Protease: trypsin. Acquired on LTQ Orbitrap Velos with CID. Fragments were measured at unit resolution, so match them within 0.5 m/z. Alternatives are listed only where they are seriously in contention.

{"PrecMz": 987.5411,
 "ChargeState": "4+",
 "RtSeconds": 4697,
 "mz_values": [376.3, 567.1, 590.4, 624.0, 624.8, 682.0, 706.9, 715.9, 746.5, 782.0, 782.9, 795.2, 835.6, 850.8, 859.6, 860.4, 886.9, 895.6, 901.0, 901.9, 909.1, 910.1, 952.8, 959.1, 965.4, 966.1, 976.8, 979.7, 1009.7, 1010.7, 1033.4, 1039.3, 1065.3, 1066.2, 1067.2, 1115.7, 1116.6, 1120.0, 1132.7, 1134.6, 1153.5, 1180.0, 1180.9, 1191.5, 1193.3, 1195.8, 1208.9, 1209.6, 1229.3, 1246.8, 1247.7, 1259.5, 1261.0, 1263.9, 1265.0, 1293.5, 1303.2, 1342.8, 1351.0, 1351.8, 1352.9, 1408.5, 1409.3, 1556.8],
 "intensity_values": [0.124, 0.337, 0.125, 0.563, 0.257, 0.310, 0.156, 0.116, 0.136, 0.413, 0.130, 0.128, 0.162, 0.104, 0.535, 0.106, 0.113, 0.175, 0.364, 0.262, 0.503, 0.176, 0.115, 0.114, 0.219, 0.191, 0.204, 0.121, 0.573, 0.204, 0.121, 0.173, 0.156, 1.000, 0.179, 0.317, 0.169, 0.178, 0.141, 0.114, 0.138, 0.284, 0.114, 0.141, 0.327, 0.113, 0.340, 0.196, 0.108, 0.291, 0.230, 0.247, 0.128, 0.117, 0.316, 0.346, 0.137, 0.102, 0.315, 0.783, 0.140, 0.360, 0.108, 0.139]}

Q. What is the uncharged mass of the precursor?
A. Multiplying (m/z − 1.00728) by 4 gives a neutral mass of 3946.135 Da.

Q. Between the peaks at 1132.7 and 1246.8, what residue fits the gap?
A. A residue mass of 114.0, that of asparagine (N), matches the observed gap of 114.1.

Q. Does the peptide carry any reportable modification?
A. Yes. Mods: a TMT 6/10/11-plex tag on the N-terminus, a TMT 6/10/11-plex tag on K1, N-ethylmaleimide on C15, a TMT 6/10/11-plex tag on K22 and a TMT 6/10/11-plex tag on K27.

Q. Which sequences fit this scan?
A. [+229.1629]-K[+229.1629]TFPTVNPSTGEVIC[+125.0477]QVAEGNK[+229.1629]EDVDK[+229.1629]
Estimated confidence: 99%
Lower-ranked matches: -

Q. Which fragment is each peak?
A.
y1 376.3
b6(2+) 567.1
y3 590.4
b7(2+) 624.0
y8(2+) 682.0
b9(2+) 715.9
y9(2+) 746.5
y10(2+) 782.0
b11(2+) 795.2
b3 835.6
b12(2+) 859.6
b13(2+) 909.1
b14(2+) 965.4
y13(2+) 1009.7
y14(2+) 1066.2
y15(2+) 1115.7
b24(3+) 1120.0
b6 1132.7
b16-H2O(2+) 1134.6
y16(2+) 1180.0
b26(3+) or y6 1191.5
b17(2+) 1193.3
y17(2+) 1208.9
b7 1246.8
b7 iso1 1247.7
y18(2+) 1259.5
b19(2+) 1293.5
y20(2+) 1351.0
y21(2+) 1408.5
y24(2+) 1556.8

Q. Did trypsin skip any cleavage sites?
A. 2; cleavage was missed after K1 and K22.